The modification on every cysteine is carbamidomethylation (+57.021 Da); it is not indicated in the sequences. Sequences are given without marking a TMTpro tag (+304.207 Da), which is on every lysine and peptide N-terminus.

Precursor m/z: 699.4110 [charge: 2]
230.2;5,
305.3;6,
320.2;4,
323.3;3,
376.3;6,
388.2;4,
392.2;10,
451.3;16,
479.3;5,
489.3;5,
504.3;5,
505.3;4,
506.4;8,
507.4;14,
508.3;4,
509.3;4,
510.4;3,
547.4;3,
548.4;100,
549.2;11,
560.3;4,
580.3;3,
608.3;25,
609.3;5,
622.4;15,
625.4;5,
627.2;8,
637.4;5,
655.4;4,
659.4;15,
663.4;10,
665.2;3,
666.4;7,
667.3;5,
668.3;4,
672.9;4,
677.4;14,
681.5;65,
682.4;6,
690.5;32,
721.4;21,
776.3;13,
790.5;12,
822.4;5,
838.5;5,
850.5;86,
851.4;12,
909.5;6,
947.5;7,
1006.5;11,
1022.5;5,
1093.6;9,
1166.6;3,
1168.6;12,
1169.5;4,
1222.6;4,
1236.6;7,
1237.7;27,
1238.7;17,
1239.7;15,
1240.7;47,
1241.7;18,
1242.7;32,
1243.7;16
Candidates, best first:
1) SSEIEPK - very strong, 99%
Modified residues: only the fixed ones | Formula: C49[13C]14H106N10[15N]4O20 | Theoretical neutral mass: 1396.8059 Da | Error: +1.1 ppm | Bond coverage: 6 of 6 | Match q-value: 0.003 | Measured neutral mass: 1396.807 Da
Labelled peaks: [(548.4, "y2"), (850.5, "b5"), (690.5, "p-H2O(2+)"), (608.3, "b3"), (721.4, "b4"), (451.3, "y1 or a2"), (659.4, "y3-H2O"), (677.4, "y3"), (851.4, "b5 13C"), (790.5, "y4"), (1006.5, "y6"), (549.2, "y2 13C"), (392.2, "b1"), (947.5, "b6"), (822.4, "a5"), (479.3, "b2"), (609.3, "b3 13C"), (580.3, "a3")]

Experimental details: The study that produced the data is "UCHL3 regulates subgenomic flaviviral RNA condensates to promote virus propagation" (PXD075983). The sample under study is from Homo sapiens. Digested with trypsin. Acquisition details: instrument Q Exactive HF, fragmentation CID. Fragment tolerance: 0.5 m/z.